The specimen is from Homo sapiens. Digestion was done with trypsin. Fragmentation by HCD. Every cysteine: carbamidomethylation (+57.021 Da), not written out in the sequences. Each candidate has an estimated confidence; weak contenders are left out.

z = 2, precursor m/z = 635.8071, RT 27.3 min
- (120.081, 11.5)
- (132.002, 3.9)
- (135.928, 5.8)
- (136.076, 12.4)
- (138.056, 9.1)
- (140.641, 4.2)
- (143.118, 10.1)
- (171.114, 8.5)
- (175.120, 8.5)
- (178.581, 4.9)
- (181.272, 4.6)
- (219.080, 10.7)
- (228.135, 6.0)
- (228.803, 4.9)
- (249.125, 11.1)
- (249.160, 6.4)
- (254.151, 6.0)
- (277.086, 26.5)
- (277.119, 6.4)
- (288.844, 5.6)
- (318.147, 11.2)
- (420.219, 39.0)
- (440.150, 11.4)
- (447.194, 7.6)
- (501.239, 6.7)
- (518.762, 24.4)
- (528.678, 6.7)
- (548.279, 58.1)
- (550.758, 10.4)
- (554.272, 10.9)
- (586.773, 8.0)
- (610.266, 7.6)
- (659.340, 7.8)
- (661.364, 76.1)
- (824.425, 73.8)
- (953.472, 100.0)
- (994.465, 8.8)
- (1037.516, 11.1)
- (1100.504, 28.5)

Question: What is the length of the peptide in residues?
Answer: Length: 11 residues.

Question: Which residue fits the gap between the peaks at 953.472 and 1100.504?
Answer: For a gap of 147.032, the match is methionine (M) with oxidation, with residue mass 147.035.

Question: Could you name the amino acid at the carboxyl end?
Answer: Arginine, i.e. R.

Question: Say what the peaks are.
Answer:
- imm(Y), 136.076
- a2, 143.118
- b2, 171.114
- y1, 175.120
- int. AM[+15.9949], 219.080
- b3-CH4SO, 254.151
- int. M[+15.9949]E, 277.086
- b3, 318.147
- y4, 420.219
- int. M[+15.9949]EY, 440.150
- b4, 447.194
- y9-CH4SO^2+, 518.762
- y5, 548.279
- y9^2+, 550.758
- b5, 610.266
- b6-CH4SO, 659.340
- y6, 661.364
- y7, 824.425
- y8, 953.472
- y9, 1100.504

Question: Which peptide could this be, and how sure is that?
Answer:
#1 VAM[+15.9949]EYLQSASR [near certain, 99%]

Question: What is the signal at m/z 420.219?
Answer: m/z 420.219 = y4; the last 4 residues (SASR), charge 1+.

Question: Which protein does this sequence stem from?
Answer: Receptor-type tyrosine-protein phosphatase R (PTPRR, Q15256), residues 366 to 376.

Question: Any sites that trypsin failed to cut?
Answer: Zero.

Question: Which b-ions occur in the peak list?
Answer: b2, b3, b4 and b5.